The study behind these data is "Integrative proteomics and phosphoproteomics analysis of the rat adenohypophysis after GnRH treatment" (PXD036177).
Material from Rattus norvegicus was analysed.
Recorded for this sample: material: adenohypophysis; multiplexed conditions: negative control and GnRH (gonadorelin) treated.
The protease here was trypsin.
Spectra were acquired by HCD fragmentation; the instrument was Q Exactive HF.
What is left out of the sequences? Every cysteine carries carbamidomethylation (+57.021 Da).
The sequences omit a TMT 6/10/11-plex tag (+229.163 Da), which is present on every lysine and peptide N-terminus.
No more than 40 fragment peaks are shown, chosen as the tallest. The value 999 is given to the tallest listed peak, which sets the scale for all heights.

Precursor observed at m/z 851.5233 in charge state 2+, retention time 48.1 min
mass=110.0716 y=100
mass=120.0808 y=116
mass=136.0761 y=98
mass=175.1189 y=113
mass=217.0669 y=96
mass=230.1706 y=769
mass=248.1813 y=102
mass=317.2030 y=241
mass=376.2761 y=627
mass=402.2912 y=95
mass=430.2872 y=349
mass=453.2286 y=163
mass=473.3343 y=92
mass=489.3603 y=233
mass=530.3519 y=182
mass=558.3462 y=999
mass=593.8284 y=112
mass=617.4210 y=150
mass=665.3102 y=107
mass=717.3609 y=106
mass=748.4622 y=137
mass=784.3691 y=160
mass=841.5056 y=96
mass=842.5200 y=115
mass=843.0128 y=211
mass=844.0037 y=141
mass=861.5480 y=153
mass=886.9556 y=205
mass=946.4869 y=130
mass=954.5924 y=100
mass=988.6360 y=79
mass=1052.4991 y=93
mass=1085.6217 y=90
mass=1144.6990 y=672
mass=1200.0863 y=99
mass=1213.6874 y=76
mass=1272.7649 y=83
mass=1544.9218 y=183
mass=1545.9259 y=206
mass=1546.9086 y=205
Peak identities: 376.2761 (y1 +K), 489.3603 (y2 +L), 617.4210 (y3 +Q), 748.4622 (y4 +M), 861.5480 (y5 +L), 1144.6990 (y8 +PSV), 1272.7649 (y9 +Q), 317.2030 (b1 +S), 430.2872 (b2 +L), 558.3462 (b3 +Q), 841.5056 (b6 +PSV), 954.5924 (b7 +L), 1085.6217 (b8 +M), 1213.6874 (b9 +Q), 402.2912 (a2), 530.3519 (a3), 842.5200 (precursor-H2O++), 843.0128 (precursor-NH3++), 230.1706 (intact tag)
Proposed peptide: SLQPSVLMQLK [0.99]
Elemental formula: C71[13C]8H138N16[15N]2O20S
Monoisotopic mass: 1701.0265 Da
Share of listed intensity explained: 67%
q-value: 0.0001
Measured neutral mass: 1701.032 Da
Order not shown by the fragments: P4-V6